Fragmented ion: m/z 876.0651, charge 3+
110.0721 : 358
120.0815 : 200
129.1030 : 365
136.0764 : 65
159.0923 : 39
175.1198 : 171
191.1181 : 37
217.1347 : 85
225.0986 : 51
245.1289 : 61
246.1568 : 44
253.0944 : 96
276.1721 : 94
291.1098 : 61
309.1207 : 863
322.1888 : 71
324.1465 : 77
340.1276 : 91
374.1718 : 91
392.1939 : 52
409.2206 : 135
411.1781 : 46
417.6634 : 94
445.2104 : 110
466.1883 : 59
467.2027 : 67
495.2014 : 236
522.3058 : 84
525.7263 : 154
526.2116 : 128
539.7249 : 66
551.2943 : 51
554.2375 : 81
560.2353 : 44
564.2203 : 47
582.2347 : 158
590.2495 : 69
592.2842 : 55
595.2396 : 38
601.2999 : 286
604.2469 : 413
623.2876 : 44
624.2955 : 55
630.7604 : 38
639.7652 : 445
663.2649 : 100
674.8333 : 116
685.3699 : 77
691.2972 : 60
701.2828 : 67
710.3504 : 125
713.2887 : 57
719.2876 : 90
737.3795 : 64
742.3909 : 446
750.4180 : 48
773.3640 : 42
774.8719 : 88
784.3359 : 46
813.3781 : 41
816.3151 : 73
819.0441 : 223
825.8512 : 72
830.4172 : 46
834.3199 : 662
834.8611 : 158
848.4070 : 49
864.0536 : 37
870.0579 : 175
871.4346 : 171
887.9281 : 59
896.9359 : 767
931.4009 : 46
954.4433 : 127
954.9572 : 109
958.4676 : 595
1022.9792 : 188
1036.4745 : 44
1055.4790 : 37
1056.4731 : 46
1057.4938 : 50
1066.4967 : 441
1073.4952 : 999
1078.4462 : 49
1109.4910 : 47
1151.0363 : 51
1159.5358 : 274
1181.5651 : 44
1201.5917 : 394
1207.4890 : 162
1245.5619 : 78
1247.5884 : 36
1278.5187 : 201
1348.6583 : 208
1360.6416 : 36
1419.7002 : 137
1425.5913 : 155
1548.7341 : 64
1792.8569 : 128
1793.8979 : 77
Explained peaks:
110.0721 → imm(H)
120.0815 → imm(F)
136.0764 → imm(Y)
159.0923 → imm(W)
175.1198 → y1
217.1347 → int PF-28
225.0986 → int SH
245.1289 → int PF
246.1568 → y2
253.0944 → int HD
276.1721 → int FK
291.1098 → b2-18
309.1207 → b2
324.1465 → int HW
340.1276 → int SHD
374.1718 → int PFE
392.1939 → y3-17
409.2206 → y3
411.1781 → int HWS
417.6634 → b6^2+
445.2104 → int PFEA
466.1883 → b7^2+
467.2027 → a3
495.2014 → b3
522.3058 → y4
539.7249 → b8^2+
554.2375 → a4
564.2203 → b4-18
582.2347 → b4
595.2396 → b9-18^2+
601.2999 → y10^2+
604.2469 → b9^2+
630.7604 → b10-18^2+
639.7652 → b10^2+
674.8333 → y11^2+
685.3699 → y5
691.2972 → a5
701.2828 → b5-18
710.3504 → y12^2+
719.2876 → b5
742.3909 → y6
773.3640 → y19^3+
774.8719 → y13^2+
816.3151 → b6-18
819.0441 → y20^3+
825.8512 → b13-18^2+
834.3199 → b6
834.8611 → b13^2+
848.4070 → y14^2+
870.0579 → p-18^3+
871.4346 → y7
887.9281 → y15-18^2+
896.9359 → y15^2+
954.4433 → y16^2+
958.4676 → y8
1022.9792 → y17^2+
1055.4790 → y9-18
1056.4731 → y9-17
1057.4938 → y18-18^2+
1066.4967 → y18^2+
1073.4952 → y9
1078.4462 → b8
1109.4910 → b18^2+
1159.5358 → y19^2+
1201.5917 → y10
1207.4890 → b9
1278.5187 → b10
1348.6583 → y11
1419.7002 → y12
1425.5913 → b11
1548.7341 → y13
1792.8569 → y15
Putative IDs:
* (ac)-EHWSHDPFEAFKDSEGYIYAR 99%
Modifications: acetylation on the N-terminus
Chemical formula: C121H160N30O37
Precursor mass error: +6.6 ppm
Matched intensity: 86%
Species: Homo sapiens
Order taken from the database: none

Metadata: The sample comes from Homo sapiens. enzyme=trypsin. Fragmentation method: HCD.